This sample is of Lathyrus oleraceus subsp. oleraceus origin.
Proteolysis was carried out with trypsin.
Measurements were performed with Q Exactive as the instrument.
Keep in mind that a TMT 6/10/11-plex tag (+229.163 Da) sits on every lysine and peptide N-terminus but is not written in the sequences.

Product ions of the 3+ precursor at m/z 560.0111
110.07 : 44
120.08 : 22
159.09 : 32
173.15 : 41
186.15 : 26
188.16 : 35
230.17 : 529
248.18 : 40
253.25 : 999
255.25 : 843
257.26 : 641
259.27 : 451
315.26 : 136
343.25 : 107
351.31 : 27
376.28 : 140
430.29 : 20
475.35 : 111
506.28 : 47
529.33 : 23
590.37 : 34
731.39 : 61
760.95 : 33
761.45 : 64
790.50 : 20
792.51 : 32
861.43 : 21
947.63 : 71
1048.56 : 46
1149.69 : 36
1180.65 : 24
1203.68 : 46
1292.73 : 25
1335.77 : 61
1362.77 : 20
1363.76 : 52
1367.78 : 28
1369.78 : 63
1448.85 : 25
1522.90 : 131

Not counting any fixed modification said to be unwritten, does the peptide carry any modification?
No modifications to list.

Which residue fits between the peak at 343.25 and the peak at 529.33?
A difference of 186.08 is observed; it matches tryptophan (W), residue mass 186.08.

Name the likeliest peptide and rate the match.
  IWSDKDVK - 0.99

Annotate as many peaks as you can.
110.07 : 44 [?]
120.08 : 22 [?]
159.09 : 32 [imm W]
173.15 : 41 [?]
186.15 : 26 [?]
188.16 : 35 [?]
230.17 : 529 [cleaved tag]
248.18 : 40 [?]
253.25 : 999 [?]
255.25 : 843 [?]
257.26 : 641 [?]
259.27 : 451 [?]
315.26 : 136 [a_1]
343.25 : 107 [b_1]
351.31 : 27 [?]
376.28 : 140 [y_1]
430.29 : 20 [?]
475.35 : 111 [y_2]
506.28 : 47 [?]
529.33 : 23 [b_2]
590.37 : 34 [y_3]
731.39 : 61 [b_4]
760.95 : 33 [?]
761.45 : 64 [?]
790.50 : 20 [?]
792.51 : 32 [?]
861.43 : 21 [?]
947.63 : 71 [y_4]
1048.56 : 46 [?]
1149.69 : 36 [y_6]
1180.65 : 24 [?]
1203.68 : 46 [b_6]
1292.73 : 25 [?]
1335.77 : 61 [y_7]
1362.77 : 20 [?]
1363.76 : 52 [?]
1367.78 : 28 [?]
1369.78 : 63 [?]
1448.85 : 25 [?]
1522.90 : 131 [?]

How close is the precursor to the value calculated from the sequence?
The calculated value is m/z 560.0096, and the resulting error is +2.7 ppm.

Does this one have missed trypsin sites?
1, C-terminal to K5.

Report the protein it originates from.
aspartate-semialdehyde dehydrogenase (KIW84_070154, A0A9D4VFF3, Pisum sativum), residues 264 to 271.